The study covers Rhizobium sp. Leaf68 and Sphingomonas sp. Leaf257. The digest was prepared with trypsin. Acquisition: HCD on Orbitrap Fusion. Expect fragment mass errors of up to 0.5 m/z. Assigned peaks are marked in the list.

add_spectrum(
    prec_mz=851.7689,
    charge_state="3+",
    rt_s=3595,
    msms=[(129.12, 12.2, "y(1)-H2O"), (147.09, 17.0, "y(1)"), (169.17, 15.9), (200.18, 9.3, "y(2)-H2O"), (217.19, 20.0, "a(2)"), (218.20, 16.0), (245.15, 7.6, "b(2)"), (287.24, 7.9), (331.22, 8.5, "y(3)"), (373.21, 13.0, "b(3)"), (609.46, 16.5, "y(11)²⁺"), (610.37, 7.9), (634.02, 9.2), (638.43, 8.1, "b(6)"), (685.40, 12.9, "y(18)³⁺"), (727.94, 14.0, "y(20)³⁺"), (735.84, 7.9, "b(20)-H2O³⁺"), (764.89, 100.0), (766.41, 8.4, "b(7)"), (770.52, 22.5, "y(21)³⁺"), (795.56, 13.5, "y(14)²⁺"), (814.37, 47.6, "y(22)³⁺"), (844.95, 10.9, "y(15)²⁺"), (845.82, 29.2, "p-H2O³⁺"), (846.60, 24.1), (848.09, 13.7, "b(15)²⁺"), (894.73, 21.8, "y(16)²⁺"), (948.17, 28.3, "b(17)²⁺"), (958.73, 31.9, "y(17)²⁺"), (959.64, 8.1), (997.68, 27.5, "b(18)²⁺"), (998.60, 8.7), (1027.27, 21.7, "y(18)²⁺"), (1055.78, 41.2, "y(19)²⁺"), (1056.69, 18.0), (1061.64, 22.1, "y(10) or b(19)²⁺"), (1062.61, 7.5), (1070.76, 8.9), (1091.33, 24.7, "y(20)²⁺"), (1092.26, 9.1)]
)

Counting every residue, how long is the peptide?
Residue count: 23.

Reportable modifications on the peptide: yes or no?
Modifications to report: none.

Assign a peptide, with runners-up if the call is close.
LMQAGHQVVAWDRSDEAVQTLAK - 99%

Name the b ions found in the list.
b2, b3, b6, b7, b15, b17 and b18.